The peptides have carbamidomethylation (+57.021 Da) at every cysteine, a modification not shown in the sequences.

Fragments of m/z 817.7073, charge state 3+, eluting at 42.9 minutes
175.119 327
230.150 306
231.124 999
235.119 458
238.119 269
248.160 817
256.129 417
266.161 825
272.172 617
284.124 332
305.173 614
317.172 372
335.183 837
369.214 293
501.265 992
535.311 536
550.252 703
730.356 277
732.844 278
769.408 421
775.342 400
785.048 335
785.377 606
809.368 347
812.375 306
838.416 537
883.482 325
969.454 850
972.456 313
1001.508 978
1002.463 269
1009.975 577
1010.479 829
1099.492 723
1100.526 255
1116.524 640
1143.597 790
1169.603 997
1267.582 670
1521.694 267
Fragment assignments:
y(2) +TK 248.160
y(5) +SSL 535.311
y(8) +TSD 838.416
y(9) +M 969.454
y(10) +F 1116.524
y(14)²⁺ 732.844
y(15) +G 1521.694
y(20)²⁺ 1009.975
b(2) +KH 266.161
y(2)-H2O 230.150
y(10)-NH3 1099.492
y(10)-NH3²⁺ 550.252
b(3)-H3PO4 335.183
precursor-H3PO4³⁺ 785.048
int(TGP-H2O) 238.119
int(TGP) 256.129
int(PGE) 284.124
int(ITGP) 369.214
precursor-H3PO4³⁺ M+1 785.377
y(20)²⁺ M+1 1010.479
Leading candidate: KHS[+79.9663]PGEITGPGGHFMTSDSSLTK, 90%
Precursor mass error: +2.6 ppm
Matched intensity: 51%
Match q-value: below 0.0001
Organism: Mus musculus
Residues the ladder does not order: K1-H2, P4-T8, P10-H13, T16-D18, S19-L21, T22-K23

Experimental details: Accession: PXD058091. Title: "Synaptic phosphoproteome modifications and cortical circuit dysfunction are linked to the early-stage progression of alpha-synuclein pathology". Sample origin: Mus musculus. Sample conditions: strain: C57; material: sensorimotor cortex homogenate; treatment: alpha-synuclein preformed fibrils; time: 3 months post-injection; extract: phosphopeptide enrichment (PolyMAC). Cleaved with trypsin. Data were collected with HCD fragmentation on Orbitrap Fusion Lumos.